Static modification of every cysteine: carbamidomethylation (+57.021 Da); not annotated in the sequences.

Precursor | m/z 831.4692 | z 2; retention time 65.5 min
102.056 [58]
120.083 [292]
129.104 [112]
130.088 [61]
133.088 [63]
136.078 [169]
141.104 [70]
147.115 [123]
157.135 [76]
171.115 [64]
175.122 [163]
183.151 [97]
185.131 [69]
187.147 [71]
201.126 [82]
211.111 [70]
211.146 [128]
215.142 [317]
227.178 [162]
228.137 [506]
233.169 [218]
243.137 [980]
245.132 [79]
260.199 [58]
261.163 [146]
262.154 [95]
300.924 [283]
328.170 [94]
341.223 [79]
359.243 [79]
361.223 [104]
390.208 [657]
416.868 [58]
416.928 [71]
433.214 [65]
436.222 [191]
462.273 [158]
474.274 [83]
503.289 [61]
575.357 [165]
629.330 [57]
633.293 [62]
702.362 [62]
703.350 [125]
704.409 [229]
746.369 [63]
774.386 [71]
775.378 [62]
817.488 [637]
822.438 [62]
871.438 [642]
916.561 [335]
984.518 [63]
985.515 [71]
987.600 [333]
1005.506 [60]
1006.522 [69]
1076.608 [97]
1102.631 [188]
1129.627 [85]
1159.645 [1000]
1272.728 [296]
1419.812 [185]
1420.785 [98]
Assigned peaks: 175.122 -> y1 +R, 262.154 -> y2 +S, 361.223 -> y3 +V, 462.273 -> y4 +T, 575.357 -> y5 +L, 704.409 -> y6 +E, 817.488 -> y7 +L, 916.561 -> y8 +V, 987.600 -> y9 +A, 1102.631 -> y10 +D, 1159.645 -> y11 +G, 1272.728 -> y12 +L, 1419.812 -> y13 +F, 243.137 -> b2 +IE, 390.208 -> b3 +F, 503.289 -> b4 +L, 746.369 -> b7 +GDA, 245.132 -> y2-17, 215.142 -> a2, 171.115 -> int. LG, 201.126 -> int. TV, 233.169 -> int. FL-28, 261.163 -> int. FL, 433.214 -> int. FLGD, 102.056 -> immonium E, 120.083 -> immonium F
First choice: IEFLGDAVLELTVSR 99%
Formula: C75H124N18O24
Precursor mass error: +12.2 ppm
Backbone bonds with an ion: 13 of 14
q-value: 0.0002
Measured neutral mass: 1660.924 Da

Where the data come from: Sample details: material: bacterial cells; medium: meat simulation medium; time: exponential growth phase. The protease used was trypsin. Mass spectrometer: Q Exactive HF-X. Fragmentation method: HCD.